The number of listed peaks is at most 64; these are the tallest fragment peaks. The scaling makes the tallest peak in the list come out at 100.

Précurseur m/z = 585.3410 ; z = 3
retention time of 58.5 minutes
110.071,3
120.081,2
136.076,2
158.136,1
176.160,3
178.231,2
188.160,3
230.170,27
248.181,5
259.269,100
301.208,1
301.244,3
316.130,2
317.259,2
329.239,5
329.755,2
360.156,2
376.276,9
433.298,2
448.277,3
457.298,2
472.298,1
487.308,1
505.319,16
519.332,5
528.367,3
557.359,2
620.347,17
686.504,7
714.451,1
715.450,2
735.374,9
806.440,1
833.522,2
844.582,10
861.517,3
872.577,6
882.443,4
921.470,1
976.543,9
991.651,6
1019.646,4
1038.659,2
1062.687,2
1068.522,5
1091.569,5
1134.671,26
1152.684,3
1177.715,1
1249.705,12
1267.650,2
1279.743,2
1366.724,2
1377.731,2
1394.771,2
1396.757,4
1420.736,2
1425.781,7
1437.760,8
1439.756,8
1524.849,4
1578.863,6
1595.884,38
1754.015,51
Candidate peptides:
  [TMT6plex]-VK[TMT6plex]WFN[Deamidated]N[Deamidated]EK[TMT6plex] (secure, 99%)
Precursor error: -0.4 ppm
Backbone bonds with an ion: 7 of 7
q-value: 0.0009
Source protein: Cold shock protein CspD (cspD, P51777)
Location: 6-13
Protein's organism: Bacillus subtilis
Neutral mass: 1753.001 Da
Order not shown by the fragments: none
Annotated peaks:
120.081	F immonium
230.170	cleaved tag
301.244	a1
329.239	b1
376.276	y1
487.308	y2-H2O
505.319	y2
620.347	y3
686.504	b2
735.374	y4
806.440	internal K[TMT6plex]WFN[Deamidated]
844.582	a3
872.577	b3
882.443	y5
991.651	a4
1019.646	b4
1068.522	y6
1134.671	b5
1249.705	b6
1425.781	y7
1754.015	p

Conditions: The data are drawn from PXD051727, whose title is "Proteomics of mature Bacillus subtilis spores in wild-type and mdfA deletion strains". The origin of the sample is Bacillus subtilis PY79. Experimental condition: strain: PY79; material: mature spores; extract: high pH reversed-phase peptide fraction; fraction: 5. The peptides come from proteins digested with trypsin. Spectra were acquired on Orbitrap Fusion.